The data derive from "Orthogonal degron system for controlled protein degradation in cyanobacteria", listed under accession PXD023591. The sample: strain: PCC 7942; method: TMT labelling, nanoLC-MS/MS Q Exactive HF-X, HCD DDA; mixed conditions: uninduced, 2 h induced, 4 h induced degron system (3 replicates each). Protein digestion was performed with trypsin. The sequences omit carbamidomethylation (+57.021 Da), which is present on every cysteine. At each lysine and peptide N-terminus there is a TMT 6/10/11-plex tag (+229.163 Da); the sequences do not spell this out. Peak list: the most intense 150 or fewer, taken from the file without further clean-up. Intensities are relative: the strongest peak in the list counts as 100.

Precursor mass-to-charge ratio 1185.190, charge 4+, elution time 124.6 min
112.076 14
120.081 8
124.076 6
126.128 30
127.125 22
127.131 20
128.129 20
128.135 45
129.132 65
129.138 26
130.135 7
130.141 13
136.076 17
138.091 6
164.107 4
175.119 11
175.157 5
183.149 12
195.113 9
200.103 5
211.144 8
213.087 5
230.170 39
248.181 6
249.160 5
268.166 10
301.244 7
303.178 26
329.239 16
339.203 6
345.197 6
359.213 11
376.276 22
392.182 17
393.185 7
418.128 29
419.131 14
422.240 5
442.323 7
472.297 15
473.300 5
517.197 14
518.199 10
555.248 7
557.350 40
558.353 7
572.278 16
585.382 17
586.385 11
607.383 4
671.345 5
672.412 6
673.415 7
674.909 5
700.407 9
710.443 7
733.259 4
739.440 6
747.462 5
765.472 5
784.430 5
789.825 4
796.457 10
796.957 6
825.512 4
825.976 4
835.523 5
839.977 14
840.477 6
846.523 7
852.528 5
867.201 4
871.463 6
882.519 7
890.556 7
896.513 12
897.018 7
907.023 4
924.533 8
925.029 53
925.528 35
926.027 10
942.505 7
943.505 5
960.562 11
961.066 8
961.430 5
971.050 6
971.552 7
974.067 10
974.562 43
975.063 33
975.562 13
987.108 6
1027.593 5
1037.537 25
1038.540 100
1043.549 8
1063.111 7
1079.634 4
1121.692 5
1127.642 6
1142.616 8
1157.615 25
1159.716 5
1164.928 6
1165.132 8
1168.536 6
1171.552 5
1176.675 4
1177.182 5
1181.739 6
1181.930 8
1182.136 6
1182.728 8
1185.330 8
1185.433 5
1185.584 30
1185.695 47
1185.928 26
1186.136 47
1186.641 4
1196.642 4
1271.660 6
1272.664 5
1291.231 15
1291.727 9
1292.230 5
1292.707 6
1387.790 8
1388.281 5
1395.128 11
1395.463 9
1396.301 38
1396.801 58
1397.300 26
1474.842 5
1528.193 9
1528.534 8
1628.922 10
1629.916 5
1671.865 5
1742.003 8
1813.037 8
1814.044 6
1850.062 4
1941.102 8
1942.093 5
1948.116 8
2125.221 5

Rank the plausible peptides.
VLNGLKETYNSLGVPIGATVQAIQAIKEVTASLVGPDAGR, 0.99

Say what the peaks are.
126.128: reporter, 127.125: reporter, 127.131: reporter, 128.129: reporter, 128.135: reporter, 129.132: reporter, 129.138: reporter, 130.135: reporter, 130.141: reporter, 136.076: imm Y, 175.119: y1+, 230.170: cleaved tag, 268.166: PIG internal, 301.244: a1+, 303.178: y3+, 329.239: b1+, 339.203: PIGA internal, 442.323: b2+, 555.248: y6-NH3+, 572.278: y6+, 671.345: y7+, 784.430: y8+, 871.463: y9+, 907.023: y16++, 924.533: b13++, 942.505: y10+, 943.505: y10+ isotope, 971.050: y17++, 971.552: y17++ isotope, 974.067: b14++, 1027.593: y18++, 1043.549: y11+, 1063.111: y19++, 1142.616: y12+, 1176.675: y21++, 1177.182: y21++ isotope, 1271.660: y13+, 1272.664: y13+ isotope, 1291.231: y24++, 1291.727: y24++ isotope, 1292.230: y24++ 2nd isotope, 1387.790: y26-NH3++, 1388.281: y26-NH3++ isotope, 1396.301: y26++, 1396.801: y26++ isotope, 1397.300: y26++ 2nd isotope, 1628.922: y14+, 1629.916: y14+ isotope, 1742.003: y15+, 1813.037: y16+, 1814.044: y16+ isotope, 1941.102: y17+, 1942.093: y17+ isotope, 2125.221: y19+

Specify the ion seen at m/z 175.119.
m/z 175.119 corresponds to y1+, i.e. the last residue (R), charge 1+.

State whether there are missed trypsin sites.
Yes, 2: after K6 and K27.

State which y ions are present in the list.
y1, y3, y6, y7, y8, y9, y10, y11, y12, y13, y14, y15, y16, y17, y18, y19, y21, y24 and y26.